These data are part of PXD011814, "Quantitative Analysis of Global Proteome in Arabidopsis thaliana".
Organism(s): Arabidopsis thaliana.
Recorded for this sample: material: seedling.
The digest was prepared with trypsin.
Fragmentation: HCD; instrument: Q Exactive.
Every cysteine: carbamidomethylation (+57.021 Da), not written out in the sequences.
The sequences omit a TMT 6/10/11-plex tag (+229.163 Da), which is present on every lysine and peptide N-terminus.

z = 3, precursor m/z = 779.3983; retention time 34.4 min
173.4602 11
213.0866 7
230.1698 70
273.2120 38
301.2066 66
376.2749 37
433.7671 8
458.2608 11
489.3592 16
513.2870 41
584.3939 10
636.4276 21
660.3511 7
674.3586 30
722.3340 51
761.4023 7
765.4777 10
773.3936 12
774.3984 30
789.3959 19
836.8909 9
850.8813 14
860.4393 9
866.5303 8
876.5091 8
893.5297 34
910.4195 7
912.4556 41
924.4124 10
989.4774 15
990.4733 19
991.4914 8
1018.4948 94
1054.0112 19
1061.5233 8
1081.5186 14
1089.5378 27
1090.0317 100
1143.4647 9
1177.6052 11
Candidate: APDFEAEAVFDQEFIK and a sodium ion in place of a proton (+21.982 Da), position not fixed by the fragments, 0.90
Fragment ions: 213.0866: PD internal, 230.1698: whole tag, 273.2120: a1, 301.2066: b1, 376.2749: y1, 489.3592: y2, 513.2870: b3, 636.4276: y3, 660.3511: b4, 674.3586: y9^2, 761.4023: a5, 773.3936: prec-H2O^3, 774.3984: y11^2, 789.3959: b5, 860.4393: b6, 876.5091: y5-NH3, 893.5297: y5, 912.4556: y13^2, 989.4774: b7, 1018.4948: y15^2, 1177.6052: y7